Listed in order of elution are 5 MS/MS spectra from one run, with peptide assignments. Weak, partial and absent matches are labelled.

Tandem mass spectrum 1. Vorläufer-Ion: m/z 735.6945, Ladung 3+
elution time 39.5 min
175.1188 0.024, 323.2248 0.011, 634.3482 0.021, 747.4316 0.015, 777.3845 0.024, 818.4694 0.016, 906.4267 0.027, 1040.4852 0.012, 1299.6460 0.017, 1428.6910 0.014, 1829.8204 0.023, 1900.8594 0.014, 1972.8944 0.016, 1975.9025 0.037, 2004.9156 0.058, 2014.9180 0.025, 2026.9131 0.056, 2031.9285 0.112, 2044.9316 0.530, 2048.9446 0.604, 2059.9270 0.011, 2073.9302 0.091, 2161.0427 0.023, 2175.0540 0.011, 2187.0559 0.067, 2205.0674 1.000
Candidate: [TMTpro]-AGNSLAASTAEETAGSAQSR with a sodium ion in place of a proton (+21.982 Da) (unlocalised)
Confidence: possible, 40%
Could also be: none found
What each peak is:
175.1188 0.024 (y1), 323.2248 0.011 (unknown), 634.3482 0.021 (b4), 747.4316 0.015 (b5), 777.3845 0.024 (y8), 818.4694 0.016 (b6), 906.4267 0.027 (y9), 1040.4852 0.012 (unknown), 1299.6460 0.017 (b11), 1428.6910 0.014 (b12), 1829.8204 0.023 (y19), 1900.8594 0.014 (unknown), 1972.8944 0.016 (unknown), 1975.9025 0.037 (unknown), 2004.9156 0.058 (unknown), 2014.9180 0.025 (unknown), 2026.9131 0.056 (unknown), 2031.9285 0.112 (unknown), 2044.9316 0.530 (unknown), 2048.9446 0.604 (unknown), 2059.9270 0.011 (unknown), 2073.9302 0.091 (unknown), 2161.0427 0.023 (unknown), 2175.0540 0.011 (unknown), 2187.0559 0.067 (unknown), 2205.0674 1.000 (prec)

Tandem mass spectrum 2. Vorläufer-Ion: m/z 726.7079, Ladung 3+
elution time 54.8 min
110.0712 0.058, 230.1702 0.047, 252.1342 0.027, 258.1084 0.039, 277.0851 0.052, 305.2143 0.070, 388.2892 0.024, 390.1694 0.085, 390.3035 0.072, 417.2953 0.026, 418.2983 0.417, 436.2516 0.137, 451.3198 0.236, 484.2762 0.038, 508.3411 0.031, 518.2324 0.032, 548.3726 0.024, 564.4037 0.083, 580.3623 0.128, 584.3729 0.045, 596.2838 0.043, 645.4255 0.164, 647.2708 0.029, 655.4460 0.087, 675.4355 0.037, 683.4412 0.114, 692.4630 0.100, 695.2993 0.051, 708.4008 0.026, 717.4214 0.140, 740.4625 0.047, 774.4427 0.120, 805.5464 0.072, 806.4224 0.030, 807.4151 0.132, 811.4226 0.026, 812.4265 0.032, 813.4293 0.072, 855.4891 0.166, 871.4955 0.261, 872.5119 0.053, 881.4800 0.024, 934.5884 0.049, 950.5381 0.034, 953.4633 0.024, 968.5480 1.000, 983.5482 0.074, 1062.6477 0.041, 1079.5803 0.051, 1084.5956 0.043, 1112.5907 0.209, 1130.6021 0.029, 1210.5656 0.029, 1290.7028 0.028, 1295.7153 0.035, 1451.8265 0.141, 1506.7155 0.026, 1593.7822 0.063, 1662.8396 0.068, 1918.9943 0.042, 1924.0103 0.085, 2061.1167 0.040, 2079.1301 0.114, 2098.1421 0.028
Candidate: [TMTpro]-LPS[Phospho]VGDQEPPGHEK[TMTpro]
Confidence: confident, 98%
Could also be: none found
What each peak is:
110.0712 0.058 (imm(H)), 230.1702 0.047 (unknown), 252.1342 0.027 (int(PPG)), 258.1084 0.039 (int(QE)), 277.0851 0.052 (unknown), 305.2143 0.070 (tag ion), 388.2892 0.024 (unknown), 390.1694 0.085 (unknown), 390.3035 0.072 (a1), 417.2953 0.026 (unknown), 418.2983 0.417 (b1), 436.2516 0.137 (y5 2+), 451.3198 0.236 (y1), 484.2762 0.038 (unknown), 508.3411 0.031 (unknown), 518.2324 0.032 (int(PPGHE)), 548.3726 0.024 (unknown), 564.4037 0.083 (unknown), 580.3623 0.128 (y2), 584.3729 0.045 (b3-H3PO4), 596.2838 0.043 (unknown), 645.4255 0.164 (unknown), 647.2708 0.029 (unknown), 655.4460 0.087 (unknown), 675.4355 0.037 (unknown), 683.4412 0.114 (b4-H3PO4), 692.4630 0.100 (unknown), 695.2993 0.051 (unknown), 708.4008 0.026 (unknown), 717.4214 0.140 (y3), 740.4625 0.047 (b5-H3PO4), 774.4427 0.120 (y4), 805.5464 0.072 (unknown), 806.4224 0.030 (unknown), 807.4151 0.132 (unknown), 811.4226 0.026 (unknown), 812.4265 0.032 (unknown), 813.4293 0.072 (unknown), 855.4891 0.166 (b6-H3PO4), 871.4955 0.261 (y5), 872.5119 0.053 (unknown), 881.4800 0.024 (unknown), 934.5884 0.049 (unknown), 950.5381 0.034 (y6-H2O), 953.4633 0.024 (b6), 968.5480 1.000 (y6), 983.5482 0.074 (b7-H3PO4), 1062.6477 0.041 (unknown), 1079.5803 0.051 (y7-H2O), 1084.5956 0.043 (unknown), 1112.5907 0.209 (b8-H3PO4), 1130.6021 0.029 (unknown), 1210.5656 0.029 (b8), 1290.7028 0.028 (unknown), 1295.7153 0.035 (unknown), 1451.8265 0.141 (unknown), 1506.7155 0.026 (unknown), 1593.7822 0.063 (unknown), 1662.8396 0.068 (y13-H3PO4), 1918.9943 0.042 (unknown), 1924.0103 0.085 (unknown), 2061.1167 0.040 (unknown), 2079.1301 0.114 (unknown), 2098.1421 0.028 (unknown)

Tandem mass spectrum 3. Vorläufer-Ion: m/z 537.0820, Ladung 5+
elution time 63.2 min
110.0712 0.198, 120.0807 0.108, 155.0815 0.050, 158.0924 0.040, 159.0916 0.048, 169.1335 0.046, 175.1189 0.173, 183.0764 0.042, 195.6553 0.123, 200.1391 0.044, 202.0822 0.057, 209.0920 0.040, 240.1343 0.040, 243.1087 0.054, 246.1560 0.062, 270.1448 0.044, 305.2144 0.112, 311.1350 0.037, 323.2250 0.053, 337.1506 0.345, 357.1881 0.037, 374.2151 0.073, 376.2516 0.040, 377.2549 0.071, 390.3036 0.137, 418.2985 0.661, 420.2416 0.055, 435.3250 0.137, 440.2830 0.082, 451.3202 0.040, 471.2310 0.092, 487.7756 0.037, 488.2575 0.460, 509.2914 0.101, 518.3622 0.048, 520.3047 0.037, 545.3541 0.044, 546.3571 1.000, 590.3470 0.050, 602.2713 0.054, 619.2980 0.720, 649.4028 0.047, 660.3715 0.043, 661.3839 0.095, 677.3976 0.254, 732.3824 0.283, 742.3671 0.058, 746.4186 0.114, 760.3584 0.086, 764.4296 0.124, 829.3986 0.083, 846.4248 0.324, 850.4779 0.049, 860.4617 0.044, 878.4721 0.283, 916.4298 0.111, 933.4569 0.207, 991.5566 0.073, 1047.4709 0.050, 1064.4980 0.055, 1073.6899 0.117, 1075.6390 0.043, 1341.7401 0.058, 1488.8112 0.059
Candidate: [TMTpro]-LEAENNLAVYRQEADEATLAR at M+1
Confidence: likely, 65%
Could also be: none found
What each peak is:
110.0712 0.198 (unknown), 120.0807 0.108 (unknown), 155.0815 0.050 (unknown), 158.0924 0.040 (y1-NH3), 159.0916 0.048 (unknown), 169.1335 0.046 (unknown), 175.1189 0.173 (y1), 183.0764 0.042 (unknown), 195.6553 0.123 (unknown), 200.1391 0.044 (unknown), 202.0822 0.057 (unknown), 209.0920 0.040 (unknown), 240.1343 0.040 (unknown), 243.1087 0.054 (unknown), 246.1560 0.062 (y2), 270.1448 0.044 (unknown), 305.2144 0.112 (tag ion), 311.1350 0.037 (unknown), 323.2250 0.053 (unknown), 337.1506 0.345 (unknown), 357.1881 0.037 (unknown), 374.2151 0.073 (unknown), 376.2516 0.040 (unknown), 377.2549 0.071 (unknown), 390.3036 0.137 (a1), 418.2985 0.661 (b1), 420.2416 0.055 (unknown), 435.3250 0.137 (unknown), 440.2830 0.082 (unknown), 451.3202 0.040 (unknown), 471.2310 0.092 (unknown), 487.7756 0.037 (unknown), 488.2575 0.460 (unknown), 509.2914 0.101 (unknown), 518.3622 0.048 (unknown), 520.3047 0.037 (unknown), 545.3541 0.044 (unknown), 546.3571 1.000 (unknown), 590.3470 0.050 (unknown), 602.2713 0.054 (unknown), 619.2980 0.720 (unknown), 649.4028 0.047 (unknown), 660.3715 0.043 (y6), 661.3839 0.095 (unknown), 677.3976 0.254 (unknown), 732.3824 0.283 (unknown), 742.3671 0.058 (unknown), 746.4186 0.114 (unknown), 760.3584 0.086 (unknown), 764.4296 0.124 (unknown), 829.3986 0.083 (y8-NH3), 846.4248 0.324 (y8), 850.4779 0.049 (unknown), 860.4617 0.044 (unknown), 878.4721 0.283 (unknown), 916.4298 0.111 (unknown), 933.4569 0.207 (unknown), 991.5566 0.073 (unknown), 1047.4709 0.050 (unknown), 1064.4980 0.055 (unknown), 1073.6899 0.117 (unknown), 1075.6390 0.043 (unknown), 1341.7401 0.058 (unknown), 1488.8112 0.059 (unknown)

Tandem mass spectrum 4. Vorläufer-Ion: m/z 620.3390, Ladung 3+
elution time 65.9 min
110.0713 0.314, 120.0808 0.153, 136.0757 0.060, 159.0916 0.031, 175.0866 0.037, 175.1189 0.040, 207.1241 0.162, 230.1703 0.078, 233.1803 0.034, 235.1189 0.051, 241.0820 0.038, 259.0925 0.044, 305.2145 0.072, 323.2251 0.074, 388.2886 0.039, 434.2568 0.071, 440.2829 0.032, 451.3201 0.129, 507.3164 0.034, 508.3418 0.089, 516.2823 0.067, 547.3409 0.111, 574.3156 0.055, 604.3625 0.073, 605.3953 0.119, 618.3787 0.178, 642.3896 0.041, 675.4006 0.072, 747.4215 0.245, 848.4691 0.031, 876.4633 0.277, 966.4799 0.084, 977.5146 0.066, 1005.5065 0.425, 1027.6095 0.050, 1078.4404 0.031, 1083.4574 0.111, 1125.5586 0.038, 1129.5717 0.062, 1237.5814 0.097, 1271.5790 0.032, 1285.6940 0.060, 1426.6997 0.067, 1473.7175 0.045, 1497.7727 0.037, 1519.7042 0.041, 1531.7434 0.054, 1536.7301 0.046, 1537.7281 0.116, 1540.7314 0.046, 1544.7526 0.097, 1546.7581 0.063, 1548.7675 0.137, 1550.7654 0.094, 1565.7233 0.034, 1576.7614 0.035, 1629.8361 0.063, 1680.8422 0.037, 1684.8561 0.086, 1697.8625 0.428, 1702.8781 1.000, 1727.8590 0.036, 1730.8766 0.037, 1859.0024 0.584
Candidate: no confident match

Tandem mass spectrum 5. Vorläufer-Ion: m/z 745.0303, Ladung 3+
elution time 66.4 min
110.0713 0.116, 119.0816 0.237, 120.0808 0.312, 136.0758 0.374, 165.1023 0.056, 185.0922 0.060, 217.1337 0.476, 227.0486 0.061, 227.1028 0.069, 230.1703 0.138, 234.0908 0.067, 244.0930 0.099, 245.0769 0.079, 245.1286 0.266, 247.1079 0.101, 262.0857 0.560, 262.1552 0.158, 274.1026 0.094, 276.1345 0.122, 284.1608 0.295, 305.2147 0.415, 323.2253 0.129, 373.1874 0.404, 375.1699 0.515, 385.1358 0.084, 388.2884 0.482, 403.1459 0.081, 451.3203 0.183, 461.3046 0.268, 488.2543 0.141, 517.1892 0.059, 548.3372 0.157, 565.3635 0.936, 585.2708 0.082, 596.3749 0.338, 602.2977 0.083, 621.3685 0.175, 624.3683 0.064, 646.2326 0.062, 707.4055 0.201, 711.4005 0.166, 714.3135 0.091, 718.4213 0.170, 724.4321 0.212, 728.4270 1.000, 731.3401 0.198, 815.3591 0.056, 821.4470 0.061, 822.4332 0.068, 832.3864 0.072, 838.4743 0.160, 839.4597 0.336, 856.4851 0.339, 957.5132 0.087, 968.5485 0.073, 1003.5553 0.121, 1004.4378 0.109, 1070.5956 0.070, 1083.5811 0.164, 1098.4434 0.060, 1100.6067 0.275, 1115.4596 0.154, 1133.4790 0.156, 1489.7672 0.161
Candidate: TC[Carbamidomethyl]LLNETGDEPFQYK[TMTpro]N
Confidence: confident, 99%
Could also be: none found
What each peak is:
110.0713 0.116 (unknown), 119.0816 0.237 (unknown), 120.0808 0.312 (imm(F)), 136.0758 0.374 (imm(Y)), 165.1023 0.056 (unknown), 185.0922 0.060 (unknown), 217.1337 0.476 (int(PF-CO)), 227.0486 0.061 (unknown), 227.1028 0.069 (int(EP)), 230.1703 0.138 (unknown), 234.0908 0.067 (a2), 244.0930 0.099 (int(NE)), 245.0769 0.079 (int(DE)), 245.1286 0.266 (int(PF)), 247.1079 0.101 (unknown), 262.0857 0.560 (b2), 262.1552 0.158 (unknown), 274.1026 0.094 (int(TGD)), 276.1345 0.122 (int(FQ)), 284.1608 0.295 (unknown), 305.2147 0.415 (tag ion), 323.2253 0.129 (unknown), 373.1874 0.404 (int(PFQ)), 375.1699 0.515 (b3), 385.1358 0.084 (unknown), 388.2884 0.482 (unknown), 403.1459 0.081 (int(ETGD)), 451.3203 0.183 (unknown), 461.3046 0.268 (unknown), 488.2543 0.141 (b4), 517.1892 0.059 (unknown), 548.3372 0.157 (y2-NH3), 565.3635 0.936 (y2), 585.2708 0.082 (b5-NH3), 596.3749 0.338 (int(YK[TMTpro])), 602.2977 0.083 (b5), 621.3685 0.175 (unknown), 624.3683 0.064 (unknown), 646.2326 0.062 (unknown), 707.4055 0.201 (unknown), 711.4005 0.166 (y3-NH3), 714.3135 0.091 (b6-NH3), 718.4213 0.170 (unknown), 724.4321 0.212 (int(QYK[TMTpro])), 728.4270 1.000 (y3), 731.3401 0.198 (b6), 815.3591 0.056 (b7-NH3), 821.4470 0.061 (unknown), 822.4332 0.068 (unknown), 832.3864 0.072 (b7), 838.4743 0.160 (y4-H2O), 839.4597 0.336 (y4-NH3), 856.4851 0.339 (y4), 957.5132 0.087 (unknown), 968.5485 0.073 (int(PFQYK[TMTpro])), 1003.5553 0.121 (y5), 1004.4378 0.109 (b9), 1070.5956 0.070 (unknown), 1083.5811 0.164 (y6-NH3), 1098.4434 0.060 (unknown), 1100.6067 0.275 (y6), 1115.4596 0.154 (b10-H2O), 1133.4790 0.156 (b10), 1489.7672 0.161 (unknown)

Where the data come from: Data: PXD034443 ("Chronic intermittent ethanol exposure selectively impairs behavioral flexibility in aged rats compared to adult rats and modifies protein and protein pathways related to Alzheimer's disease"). The sample is from Rattus norvegicus. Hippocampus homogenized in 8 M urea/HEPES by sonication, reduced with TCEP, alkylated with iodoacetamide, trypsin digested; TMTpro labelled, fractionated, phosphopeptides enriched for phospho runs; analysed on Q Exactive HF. Digestion of the proteins employed trypsin. Which instrument? Q Exactive HF.